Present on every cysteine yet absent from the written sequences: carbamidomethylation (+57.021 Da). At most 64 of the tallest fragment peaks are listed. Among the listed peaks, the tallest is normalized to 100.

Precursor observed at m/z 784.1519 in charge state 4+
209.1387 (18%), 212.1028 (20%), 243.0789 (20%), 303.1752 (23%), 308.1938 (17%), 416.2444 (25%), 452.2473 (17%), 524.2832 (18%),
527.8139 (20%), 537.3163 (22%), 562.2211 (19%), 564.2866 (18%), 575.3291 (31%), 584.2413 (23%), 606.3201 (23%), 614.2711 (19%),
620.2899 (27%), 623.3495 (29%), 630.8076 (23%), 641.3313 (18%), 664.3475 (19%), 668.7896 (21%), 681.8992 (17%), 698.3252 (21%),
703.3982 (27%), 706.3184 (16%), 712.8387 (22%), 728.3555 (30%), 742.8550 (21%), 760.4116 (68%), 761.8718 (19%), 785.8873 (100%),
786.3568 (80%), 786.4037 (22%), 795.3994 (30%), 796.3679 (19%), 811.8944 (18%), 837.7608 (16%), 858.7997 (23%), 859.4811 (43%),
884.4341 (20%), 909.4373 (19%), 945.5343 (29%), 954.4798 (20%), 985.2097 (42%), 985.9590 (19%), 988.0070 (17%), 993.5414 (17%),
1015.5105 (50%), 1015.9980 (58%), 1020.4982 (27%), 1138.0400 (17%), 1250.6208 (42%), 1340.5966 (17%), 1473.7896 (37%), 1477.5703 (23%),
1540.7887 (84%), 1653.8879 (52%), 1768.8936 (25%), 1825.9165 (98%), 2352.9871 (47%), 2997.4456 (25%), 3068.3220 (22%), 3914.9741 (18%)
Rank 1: VHPLAGQGVNMGFGDISSLAHHLSTAAFNGK (prob. 90%)
PTMs: none
Chemical formula: C138H213N41O41S
Mass error: +7.1 ppm
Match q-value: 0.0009
What each peak is:
1825.92: y18
1540.79: y15
760.41: b8
1653.89: y16
1015.51: y20²⁺
859.48: b9
575.33: b6
795.40: y8
703.40: b7
1768.89: y17
884.43: b18²⁺
209.14: a2
524.28: internal-PLAGQG
1138.04: y22²⁺

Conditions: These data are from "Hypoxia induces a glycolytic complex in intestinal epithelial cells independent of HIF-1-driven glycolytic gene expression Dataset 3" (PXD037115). Source organism: Homo sapiens. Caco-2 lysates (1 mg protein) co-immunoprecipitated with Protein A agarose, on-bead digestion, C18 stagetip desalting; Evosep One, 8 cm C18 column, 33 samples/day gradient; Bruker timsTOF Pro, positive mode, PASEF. Digestion of the proteins employed trypsin. Where isotope peaks gave a fragment's charge, it was converted to its singly charged m/z.